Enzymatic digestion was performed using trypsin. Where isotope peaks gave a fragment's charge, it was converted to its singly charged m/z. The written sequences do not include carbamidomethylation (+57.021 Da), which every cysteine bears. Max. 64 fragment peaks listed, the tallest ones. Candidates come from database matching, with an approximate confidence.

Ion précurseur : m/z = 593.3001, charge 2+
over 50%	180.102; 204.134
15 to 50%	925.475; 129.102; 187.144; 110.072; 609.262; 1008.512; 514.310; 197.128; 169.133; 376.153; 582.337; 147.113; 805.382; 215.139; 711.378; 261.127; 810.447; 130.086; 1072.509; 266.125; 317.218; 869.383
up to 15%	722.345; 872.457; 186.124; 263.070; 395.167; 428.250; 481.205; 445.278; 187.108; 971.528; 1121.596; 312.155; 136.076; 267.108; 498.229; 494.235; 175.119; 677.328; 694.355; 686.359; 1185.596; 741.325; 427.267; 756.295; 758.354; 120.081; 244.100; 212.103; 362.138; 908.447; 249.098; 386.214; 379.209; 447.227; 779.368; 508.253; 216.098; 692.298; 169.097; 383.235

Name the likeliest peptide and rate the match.
LM[+15.9949]DVEHQIGK
Estimated confidence: 99%

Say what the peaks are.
[(204.134, "y2"), (925.475, "y8"), (129.102, "y1-H2O"), (110.072, "H immonium"), (1008.512, "y9-CH4SO"), (197.128, "b2-CH4SO"), (376.153, "b3"), (582.337, "y5"), (147.113, "y1"), (805.382, "b7-CH4SO"), (711.378, "y6"), (261.127, "b2"), (810.447, "y7"), (130.086, "y1-NH3"), (1072.509, "y9"), (317.218, "y3"), (869.383, "b7"), (186.124, "y2-H2O"), (395.167, "int. EHQ"), (428.250, "y4-NH3"), (481.205, "int. DVEH"), (445.278, "y4"), (187.108, "y2-NH3"), (312.155, "b3-CH4SO"), (494.235, "int. VEHQ"), (677.328, "b6-CH4SO"), (694.355, "y6-NH3"), (1185.596, "precursor"), (741.325, "b6"), (427.267, "y4-H2O"), (362.138, "int. M[+15.9949]DV"), (908.447, "y8-NH3"), (379.209, "int. HQI"), (508.253, "int. EHQI")]

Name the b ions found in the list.
b2, b3, b6 and b7.

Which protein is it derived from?
T-complex protein 1 subunit epsilon (LOC118279920, A0A9R0F2X2, Spodoptera frugiperda), residues 81 to 90; it is shared, with other genes numbering 1.